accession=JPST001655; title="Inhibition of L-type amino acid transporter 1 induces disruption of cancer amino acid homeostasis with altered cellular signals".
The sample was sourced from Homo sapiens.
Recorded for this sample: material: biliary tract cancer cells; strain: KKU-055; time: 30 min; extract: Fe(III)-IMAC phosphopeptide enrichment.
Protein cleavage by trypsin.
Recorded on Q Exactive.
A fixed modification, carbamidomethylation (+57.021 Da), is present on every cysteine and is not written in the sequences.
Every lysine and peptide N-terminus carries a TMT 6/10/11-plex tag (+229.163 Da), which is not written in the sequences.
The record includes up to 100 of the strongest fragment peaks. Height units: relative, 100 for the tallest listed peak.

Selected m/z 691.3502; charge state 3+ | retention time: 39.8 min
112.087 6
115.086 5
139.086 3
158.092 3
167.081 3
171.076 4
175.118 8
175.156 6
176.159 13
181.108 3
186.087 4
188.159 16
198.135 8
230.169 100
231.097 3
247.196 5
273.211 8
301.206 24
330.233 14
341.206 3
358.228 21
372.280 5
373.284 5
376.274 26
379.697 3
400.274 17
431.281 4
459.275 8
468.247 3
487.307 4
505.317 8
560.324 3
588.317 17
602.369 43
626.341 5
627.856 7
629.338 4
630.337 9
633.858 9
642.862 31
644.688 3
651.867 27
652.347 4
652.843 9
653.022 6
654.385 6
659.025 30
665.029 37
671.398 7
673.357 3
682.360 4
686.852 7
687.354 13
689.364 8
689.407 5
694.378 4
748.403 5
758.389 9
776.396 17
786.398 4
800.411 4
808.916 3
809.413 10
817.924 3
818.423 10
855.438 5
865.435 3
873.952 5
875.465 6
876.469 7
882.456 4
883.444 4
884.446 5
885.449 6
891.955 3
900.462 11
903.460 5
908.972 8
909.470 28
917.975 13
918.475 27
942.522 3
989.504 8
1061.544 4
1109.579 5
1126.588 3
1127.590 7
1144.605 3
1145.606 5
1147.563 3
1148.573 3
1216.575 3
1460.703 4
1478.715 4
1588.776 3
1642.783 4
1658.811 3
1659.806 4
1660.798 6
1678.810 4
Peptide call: QTETSVNASRS(+79.97)PEK
Confidence: very likely
Alternative assignments: QTETSVNAS(+79.97)RSPEK - long shot
Modified residues: phosphorylation on S11; Mass error: -3.1 ppm; Explained intensity: 35%; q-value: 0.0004; Observed mass: 2071.029 Da; Stretches of unproven order: A8-R10
Marked peaks (first sequence):
mz,ion
376.274,y1 +K
505.317,y2 +E
602.369,y3 +P
358.228,b1 +Q
459.275,b2 +T
588.317,b3 +E
689.364,b4 +T
776.396,b5 +S
875.465,b6 +V
989.504,b7 +N
652.347,b10^2 +ASR
487.307,y2-18
808.916,y13-98^2
758.389,b5-18
686.852,b11-98^2
330.233,a1
431.281,a2
560.324,a3
748.403,a5
112.087,R-17 immonium
230.169,tag ion
876.469,b6 13C